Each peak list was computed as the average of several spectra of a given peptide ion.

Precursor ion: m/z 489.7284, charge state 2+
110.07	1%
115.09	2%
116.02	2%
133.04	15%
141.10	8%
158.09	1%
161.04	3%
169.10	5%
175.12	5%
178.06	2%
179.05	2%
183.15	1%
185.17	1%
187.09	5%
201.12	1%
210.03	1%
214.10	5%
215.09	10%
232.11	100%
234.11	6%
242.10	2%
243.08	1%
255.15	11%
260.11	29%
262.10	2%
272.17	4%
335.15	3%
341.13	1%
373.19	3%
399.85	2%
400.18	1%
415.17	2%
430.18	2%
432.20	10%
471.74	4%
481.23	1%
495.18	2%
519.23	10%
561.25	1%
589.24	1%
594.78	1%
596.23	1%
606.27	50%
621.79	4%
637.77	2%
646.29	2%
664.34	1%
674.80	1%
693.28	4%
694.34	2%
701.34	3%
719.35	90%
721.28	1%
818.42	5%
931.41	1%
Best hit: C(cam)VISSC(cam)PR
Posterior probability: 0.99
Lower-ranked matches: none found
Modifications: carbamidomethylation on C1 and carbamidomethylation on C6
Elemental formula: C38H67N13O13S2
Calculated monoisotopic mass: 977.4423 Da
Explained intensity: 78%
Bonds covered: 7 of 7
Explained peaks: 175.12 (y1), 272.17 (y2), 432.20 (y3), 519.23 (y4), 606.27 (y5), 719.35 (y6), 818.42 (y7), 260.11 (b2), 373.19 (b3), 158.09 (y1-NH3), 255.15 (y2-NH3), 415.17 (y3-NH3), 589.24 (y5-NH3), 701.34 (y6-H2O), 242.10 (b2-H2O), 133.04 (a1), 232.11 (a2), 201.12 (internal-IS)

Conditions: Sample: Homo sapiens. Fragmentation | HCD.